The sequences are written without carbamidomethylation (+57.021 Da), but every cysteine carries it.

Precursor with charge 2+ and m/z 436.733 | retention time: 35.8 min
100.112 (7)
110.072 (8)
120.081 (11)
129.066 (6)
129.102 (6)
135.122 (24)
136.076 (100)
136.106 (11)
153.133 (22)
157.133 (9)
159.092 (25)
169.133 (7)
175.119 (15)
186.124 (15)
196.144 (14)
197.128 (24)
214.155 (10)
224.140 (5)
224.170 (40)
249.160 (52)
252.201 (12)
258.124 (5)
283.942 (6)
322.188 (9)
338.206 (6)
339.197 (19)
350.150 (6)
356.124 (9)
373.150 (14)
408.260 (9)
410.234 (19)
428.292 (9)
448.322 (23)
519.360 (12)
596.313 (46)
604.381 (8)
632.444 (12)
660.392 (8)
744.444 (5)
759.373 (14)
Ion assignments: 135.122 is y1-H2O; 136.076 is immonium Y; 136.106 is y1-NH3; 153.133 is y1; 159.092 is immonium W; 224.170 is y2; 249.160 is a2; 258.124 is int. WA; 339.197 is y3; 350.150 is int. YW; 373.150 is int. WAD; 410.234 is y4; 596.313 is y5; 759.373 is y6
Assignment: LYWADAK(+6) (0.99)
Elemental formula: C36[13C]6H59N9O11
Theoretical neutral mass: 871.4535 Da
Intensity explained: 60%
Stretches of unproven order: none

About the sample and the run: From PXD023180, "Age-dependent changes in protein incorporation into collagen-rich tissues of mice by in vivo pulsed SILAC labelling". Sample species: Mus musculus. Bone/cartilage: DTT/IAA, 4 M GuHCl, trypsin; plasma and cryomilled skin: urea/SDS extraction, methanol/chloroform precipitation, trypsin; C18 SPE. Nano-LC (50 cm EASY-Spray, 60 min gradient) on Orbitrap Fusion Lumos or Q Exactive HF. The sample: treatment: pulsed SILAC heavy lysine diet. The proteins were cleaved with trypsin. These are HCD spectra.